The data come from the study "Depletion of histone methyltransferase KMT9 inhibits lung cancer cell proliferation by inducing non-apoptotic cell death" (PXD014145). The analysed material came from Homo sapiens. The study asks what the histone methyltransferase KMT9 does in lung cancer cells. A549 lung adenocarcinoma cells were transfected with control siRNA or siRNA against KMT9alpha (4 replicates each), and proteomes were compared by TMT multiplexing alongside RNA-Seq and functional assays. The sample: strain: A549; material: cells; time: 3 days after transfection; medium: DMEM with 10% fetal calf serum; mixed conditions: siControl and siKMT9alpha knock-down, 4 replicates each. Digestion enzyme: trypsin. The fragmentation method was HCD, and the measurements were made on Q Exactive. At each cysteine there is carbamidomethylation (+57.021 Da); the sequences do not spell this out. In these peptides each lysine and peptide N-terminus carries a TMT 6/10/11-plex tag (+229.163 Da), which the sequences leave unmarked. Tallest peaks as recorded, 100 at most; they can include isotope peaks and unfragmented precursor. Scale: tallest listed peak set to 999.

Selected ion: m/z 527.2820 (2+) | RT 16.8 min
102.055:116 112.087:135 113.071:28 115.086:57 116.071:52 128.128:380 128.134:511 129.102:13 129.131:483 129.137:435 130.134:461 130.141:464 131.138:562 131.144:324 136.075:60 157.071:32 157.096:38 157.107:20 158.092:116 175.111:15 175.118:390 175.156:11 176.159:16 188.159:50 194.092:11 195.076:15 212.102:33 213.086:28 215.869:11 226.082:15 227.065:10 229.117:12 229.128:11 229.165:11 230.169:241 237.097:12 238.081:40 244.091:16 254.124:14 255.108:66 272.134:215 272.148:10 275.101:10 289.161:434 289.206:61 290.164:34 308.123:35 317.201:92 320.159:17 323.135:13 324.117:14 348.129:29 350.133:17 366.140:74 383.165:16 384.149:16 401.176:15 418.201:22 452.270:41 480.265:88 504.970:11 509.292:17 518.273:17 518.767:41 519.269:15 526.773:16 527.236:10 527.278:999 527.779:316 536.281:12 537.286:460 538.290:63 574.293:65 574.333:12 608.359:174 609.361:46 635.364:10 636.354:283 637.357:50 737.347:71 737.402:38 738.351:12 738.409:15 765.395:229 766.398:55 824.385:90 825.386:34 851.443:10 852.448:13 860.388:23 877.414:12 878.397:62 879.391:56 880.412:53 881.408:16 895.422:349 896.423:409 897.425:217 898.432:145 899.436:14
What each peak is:
mz,ion
175.118,y1
289.161,y2
418.201,y3
574.293,y5
317.201,b1
480.265,b2
537.286,b3
636.354,b4
765.395,b5
157.107,y1-H2O
158.092,y1-NH3
272.134,y2-NH3
401.176,y3-NH3
289.206,a1
452.270,a2
509.292,a3
608.359,a4
737.402,a5
518.273,precursor-H2O²⁺
518.767,precursor-NH3²⁺
527.278,precursor²⁺
129.102,internal GV-CO
157.096,internal GV
226.082,internal EN-H2O
229.117,internal VE
244.091,internal EN
320.159,internal YGV
102.055,imm(E)
112.087,imm(R-NH3)
136.075,imm(Y)
230.169,intact tag
128.128,reporter
128.134,reporter
129.131,reporter
129.137,reporter
130.134,reporter
130.141,reporter
131.138,reporter
131.144,reporter
290.164,y2 iso1
519.269,precursor-NH3²⁺ iso1
527.779,precursor²⁺ iso1
538.290,b3 iso1
609.361,a4 iso1
637.357,b4 iso1
738.409,a5 iso1
766.398,b5 iso1
Best candidate: SYGVENR 0.99
PTMs: only the fixed ones | Theoretical neutral mass: 1052.5454 Da | Intensity explained: 78% | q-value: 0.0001 | Protein: Retinoic acid-induced protein 3 (GPRC5A, Q8NFJ5) | Organism: Homo sapiens | Observed mass: 1052.549 Da | Residues whose order the peaks leave open: none